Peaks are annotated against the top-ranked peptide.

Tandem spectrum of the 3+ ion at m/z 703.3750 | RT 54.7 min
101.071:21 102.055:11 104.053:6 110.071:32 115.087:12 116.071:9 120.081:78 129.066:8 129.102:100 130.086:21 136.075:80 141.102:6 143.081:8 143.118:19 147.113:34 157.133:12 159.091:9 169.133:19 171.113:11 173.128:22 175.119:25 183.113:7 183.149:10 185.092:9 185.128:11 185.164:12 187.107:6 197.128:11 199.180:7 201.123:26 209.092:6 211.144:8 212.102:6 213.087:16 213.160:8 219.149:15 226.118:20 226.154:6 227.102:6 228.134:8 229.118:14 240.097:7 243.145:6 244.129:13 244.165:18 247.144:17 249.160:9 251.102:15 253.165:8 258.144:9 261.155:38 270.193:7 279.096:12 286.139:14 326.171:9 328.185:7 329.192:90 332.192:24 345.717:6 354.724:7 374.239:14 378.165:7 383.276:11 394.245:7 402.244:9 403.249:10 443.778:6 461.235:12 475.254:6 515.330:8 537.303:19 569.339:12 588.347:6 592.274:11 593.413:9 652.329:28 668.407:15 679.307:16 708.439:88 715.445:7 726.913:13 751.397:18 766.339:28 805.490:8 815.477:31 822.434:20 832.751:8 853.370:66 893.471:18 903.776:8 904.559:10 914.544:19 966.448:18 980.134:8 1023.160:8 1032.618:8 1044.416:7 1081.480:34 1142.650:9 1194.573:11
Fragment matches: 147.113 [y1 +K], 332.192 [y3 +GQ], 461.235 [y4 +E], 592.274 [y5 +M], 679.307 [y6 +S], 766.339 [y7 +S], 853.370 [y8 +S], 966.448 [y9 +I], 1081.480 [y10 +D], 1194.573 [y11 +I], 228.134 [b2 +LN], 569.339 [b5 +KNV], 668.407 [b6 +V], 815.477 [b7 +F], 914.544 [b8 +V], 1142.650 [b10 +ID], 129.102 [y1-18], 130.086 [y1-17], 258.144 [y2-17], 328.185 [int. VID], 475.254 [int. FVID], 101.071 [Q immonium], 102.055 [E immonium], 104.053 [M immonium], 120.081 [F immonium]
Matches:
- LNKNVVFVIDISSSMEGQK - very strong
Modifications: none
Elemental formula: C92H154N24O30S
Calculated mass: 2107.0983 Da
Precursor mass error: +2.3 ppm
Bonds covered: 14 of 18
Observed mass: 2107.103 Da
Order not shown by the fragments: L1-N2, K3-V5, G17-Q18

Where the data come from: Cleaved with trypsin. Mass spectrometer: Q Exactive HF-X.